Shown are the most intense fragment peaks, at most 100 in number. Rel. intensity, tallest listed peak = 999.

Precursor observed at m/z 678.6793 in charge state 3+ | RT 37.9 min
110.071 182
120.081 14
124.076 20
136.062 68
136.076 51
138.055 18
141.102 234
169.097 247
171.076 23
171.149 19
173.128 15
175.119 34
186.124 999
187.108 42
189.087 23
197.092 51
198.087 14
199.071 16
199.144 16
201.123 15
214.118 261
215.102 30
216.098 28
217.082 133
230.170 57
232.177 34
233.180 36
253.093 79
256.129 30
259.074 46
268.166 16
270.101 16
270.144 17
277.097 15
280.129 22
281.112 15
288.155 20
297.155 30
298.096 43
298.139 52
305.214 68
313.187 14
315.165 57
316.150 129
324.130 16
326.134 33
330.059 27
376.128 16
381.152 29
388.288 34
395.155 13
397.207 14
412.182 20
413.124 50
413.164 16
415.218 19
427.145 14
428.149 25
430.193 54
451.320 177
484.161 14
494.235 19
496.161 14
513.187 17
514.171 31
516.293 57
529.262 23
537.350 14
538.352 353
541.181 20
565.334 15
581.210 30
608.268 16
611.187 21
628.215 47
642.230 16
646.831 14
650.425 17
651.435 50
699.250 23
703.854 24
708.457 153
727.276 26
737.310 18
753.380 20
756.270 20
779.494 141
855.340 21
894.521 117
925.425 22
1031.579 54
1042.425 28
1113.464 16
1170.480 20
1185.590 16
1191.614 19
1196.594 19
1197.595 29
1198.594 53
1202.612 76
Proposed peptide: NVTDVVNTC[Carbamidomethyl]HDAGISK[TMTpro] (secure, 99%)
Mods: carbamidomethylation on C9 and a TMTpro tag on K16 | Elemental formula: C78[13C]7H141N23[15N]2O30S | Theoretical neutral mass: 2033.0172 Da | Precursor mass error: -0.6 ppm | Share of listed intensity explained: 68% | Cleavages seen: 14 of 15 | Source protein: RNA-splicing ligase RtcB homolog (RTCB, Q9Y3I0) | Neutral mass: 2033.016 Da
Marked peaks: imm. H (110.07) | int. VV-CO (171.15) | int. VT-CO (173.13) | a2 (186.12) | int. DV-CO (187.11) | int. TD-CO (189.09) | b2-NH3 (197.09) | int. NT-H2O (198.09) | int. TD-H2O (199.07) | int. VV (199.14) | int. VT (201.12) | b2 (214.12) | int. DV (215.10) | int. NT (216.10) | int. TD (217.08) | int. HD (253.09) | int. C[Carbamidomethyl]H-CO (270.10) | b3-H2O (297.16) | int. C[Carbamidomethyl]H (298.10) | b3-NH3 (298.14) | cleaved tag (305.21) | int. VVN (313.19) | b3 (315.17) | int. VTD (316.15) | int. HDA (324.13) | int. NTC[Carbamidomethyl] (376.13) | int. HDAG (381.15) | b4-H2O (412.18) | int. C[Carbamidomethyl]HD (413.12) | b4-NH3 (413.16) | int. VTDV (415.22) | b4 (430.19) | y1 (451.32) | int. C[Carbamidomethyl]HDA (484.16) | int. NTC[Carbamidomethyl]H (513.19) | int. TC[Carbamidomethyl]HD (514.17) | y7²⁺ (516.29) | b5 (529.26) | y2 (538.35) | y9²⁺ (646.83) | y3 (651.44) | y10²⁺ (703.85) | y4 (708.46) | y5 (779.49) | y6 (894.52) | y7 (1031.58) | y8 (1191.61)

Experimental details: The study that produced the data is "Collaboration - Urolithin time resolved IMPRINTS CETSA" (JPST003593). This one is from Homo sapiens. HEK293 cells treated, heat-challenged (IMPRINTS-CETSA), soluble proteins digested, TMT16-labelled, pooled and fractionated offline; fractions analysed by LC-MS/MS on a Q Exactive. Conditions of this sample: strain: HEK293; material: cells; fraction: 2. Proteins were subjected to digestion with trypsin. Setup: Q Exactive, HCD.